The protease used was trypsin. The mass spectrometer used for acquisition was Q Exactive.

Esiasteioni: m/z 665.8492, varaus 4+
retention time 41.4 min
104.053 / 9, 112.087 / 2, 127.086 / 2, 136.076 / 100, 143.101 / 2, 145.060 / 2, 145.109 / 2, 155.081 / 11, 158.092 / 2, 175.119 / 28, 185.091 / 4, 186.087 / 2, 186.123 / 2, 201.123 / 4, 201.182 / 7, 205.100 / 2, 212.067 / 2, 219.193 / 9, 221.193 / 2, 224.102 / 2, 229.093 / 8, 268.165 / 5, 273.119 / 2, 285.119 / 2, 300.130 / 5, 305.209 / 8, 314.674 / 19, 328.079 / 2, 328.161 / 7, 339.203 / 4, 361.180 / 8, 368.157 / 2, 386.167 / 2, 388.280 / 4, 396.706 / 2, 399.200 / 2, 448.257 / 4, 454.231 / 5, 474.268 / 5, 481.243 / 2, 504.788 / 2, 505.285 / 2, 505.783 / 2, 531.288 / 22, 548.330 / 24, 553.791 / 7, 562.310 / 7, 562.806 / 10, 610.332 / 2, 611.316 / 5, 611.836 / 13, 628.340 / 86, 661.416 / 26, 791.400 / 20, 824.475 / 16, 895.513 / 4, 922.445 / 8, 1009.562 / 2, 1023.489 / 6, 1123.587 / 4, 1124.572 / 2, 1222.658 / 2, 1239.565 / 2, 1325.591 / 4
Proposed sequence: K(itraq8)DLYANNVLSGGTTMYPGIADR - 85%
Precursor error: +3.5 ppm; Explained intensity: 91%; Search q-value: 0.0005; Residues whose order the peaks leave open: K1-D2, S10-T13, A20-D21
Explained peaks:
- 104.053: imm. M
- 112.087: imm. R-17
- 127.086: PG-28 internal
- 136.076: imm. Y
- 145.060: SG internal
- 155.081: PG internal
- 158.092: y1-17
- 175.119: y1
- 186.087: AN internal
- 201.123: LS internal
- 229.093: NN internal
- 268.165: PGI internal
- 273.119: y2-17
- 300.130: ANN internal
- 305.209: cleaved tag
- 314.674: y6^2
- 328.161: NNV internal
- 339.203: PGIA internal
- 361.180: y3
- 399.200: ANNV internal
- 448.257: b5^2
- 454.231: PGIAD internal
- 474.268: y4
- 505.285: b6^2
- 505.783: b6^2+i
- 531.288: y5
- 548.330: b2
- 553.791: b7-17^2
- 562.310: b7^2
- 562.806: b7^2+i
- 610.332: y6-18
- 611.316: y6-17
- 611.836: b8^2
- 628.340: y6
- 661.416: b3
- 791.400: y7
- 824.475: b4
- 895.513: b5
- 922.445: y8
- 1009.562: b6
- 1023.489: y9
- 1123.587: b7
- 1222.658: b8
- 1325.591: y13